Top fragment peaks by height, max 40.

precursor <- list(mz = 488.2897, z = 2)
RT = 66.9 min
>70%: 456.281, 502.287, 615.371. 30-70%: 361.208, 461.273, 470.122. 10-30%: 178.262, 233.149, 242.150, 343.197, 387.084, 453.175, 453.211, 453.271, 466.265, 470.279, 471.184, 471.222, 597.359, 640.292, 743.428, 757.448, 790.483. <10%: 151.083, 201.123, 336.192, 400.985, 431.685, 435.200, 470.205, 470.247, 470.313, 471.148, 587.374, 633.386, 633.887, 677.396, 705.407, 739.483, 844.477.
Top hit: VTSTILQTI
Match probability: 0.99
Other candidates: n/a
Formula: C43H78N10O15; Calculated mass: 974.5648 Da; Precursor error: +0.0 ppm; Matched intensity: 57%; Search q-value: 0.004; From protein: 26S proteasome non-ATPase regulatory subunit 2 (PSMD2, Q13200); Organism: Homo sapiens; Neutral mass: 974.565 Da; Order not fixed by the main ion series: V1-T2, S3-T4
Peak annotations:
b2 201.123
y2 233.149
LQ internal 242.150
y3-H2O 343.197
y3 361.208
y4-H2O 456.281
b5 502.287
y5 587.374
b6-H2O 597.359
b6 615.371
b7 743.428
y7-H2O 757.448
b8 844.477

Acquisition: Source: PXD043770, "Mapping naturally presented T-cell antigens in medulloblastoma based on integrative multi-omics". Sample species: Homo sapiens. Recorded for this sample: material: brain tumor tissue; clinical group: medulloblastoma; extract: HLA class I immunoprecipitation (W6/32). The spectra come from peptides that were not subjected to protease digestion. Acquired on Orbitrap Fusion Lumos with CID.